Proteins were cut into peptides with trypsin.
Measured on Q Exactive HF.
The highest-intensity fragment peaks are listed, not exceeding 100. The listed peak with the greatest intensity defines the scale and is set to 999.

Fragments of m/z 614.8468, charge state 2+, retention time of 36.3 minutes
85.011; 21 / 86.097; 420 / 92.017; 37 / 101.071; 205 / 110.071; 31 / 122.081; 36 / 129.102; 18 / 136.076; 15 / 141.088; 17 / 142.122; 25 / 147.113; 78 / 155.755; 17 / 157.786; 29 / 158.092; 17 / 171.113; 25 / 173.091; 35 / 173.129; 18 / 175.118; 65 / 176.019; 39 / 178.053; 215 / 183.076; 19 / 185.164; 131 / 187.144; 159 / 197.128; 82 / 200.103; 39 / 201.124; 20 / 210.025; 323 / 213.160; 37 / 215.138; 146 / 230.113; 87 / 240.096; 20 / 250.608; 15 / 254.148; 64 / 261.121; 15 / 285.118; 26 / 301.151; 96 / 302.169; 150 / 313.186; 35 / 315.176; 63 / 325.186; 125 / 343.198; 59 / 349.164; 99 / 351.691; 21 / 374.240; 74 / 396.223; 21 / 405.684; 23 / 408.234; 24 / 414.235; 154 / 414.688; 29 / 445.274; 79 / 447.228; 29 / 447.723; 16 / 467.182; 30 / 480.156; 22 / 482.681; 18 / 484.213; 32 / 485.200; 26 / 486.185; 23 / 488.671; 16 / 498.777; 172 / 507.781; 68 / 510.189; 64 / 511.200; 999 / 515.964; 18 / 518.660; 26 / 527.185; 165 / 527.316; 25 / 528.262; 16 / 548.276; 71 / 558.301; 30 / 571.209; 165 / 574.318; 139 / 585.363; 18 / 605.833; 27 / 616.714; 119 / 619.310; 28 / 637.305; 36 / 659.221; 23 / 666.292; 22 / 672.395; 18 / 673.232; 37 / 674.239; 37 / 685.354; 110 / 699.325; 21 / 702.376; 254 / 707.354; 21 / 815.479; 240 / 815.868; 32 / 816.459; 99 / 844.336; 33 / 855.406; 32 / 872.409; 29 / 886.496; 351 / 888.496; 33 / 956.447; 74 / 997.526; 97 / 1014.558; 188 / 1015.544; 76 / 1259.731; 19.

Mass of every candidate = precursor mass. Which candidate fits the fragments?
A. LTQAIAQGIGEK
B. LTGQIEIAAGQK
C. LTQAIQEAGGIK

Best fit: C
Ion matches (b and y): 12 for A, 5 for B and 15 for C.

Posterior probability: 0.99
What each peak is: 86.097: immonium L/I | 101.071: immonium Q | 129.102: y1-18 | 147.113: y1 | 187.144: a2 | 197.128: b2-18 | 215.138: b2 | 301.151: int(TQA) | 313.186: int(QAI) | 325.186: b3-18 | 343.198: b3 | 351.691: y7^2 | 374.240: y4 | 396.223: b4-18 | 408.234: y8^2 | 414.235: b4 | 445.274: y5 | 498.777: y10-18^2 | 507.781: y10^2 | 527.316: b5 | 558.301: y11^2 | 574.318: y6 | 685.354: y7-17 | 702.376: y7 | 886.496: y9 | 997.526: y10-17 | 1014.558: y10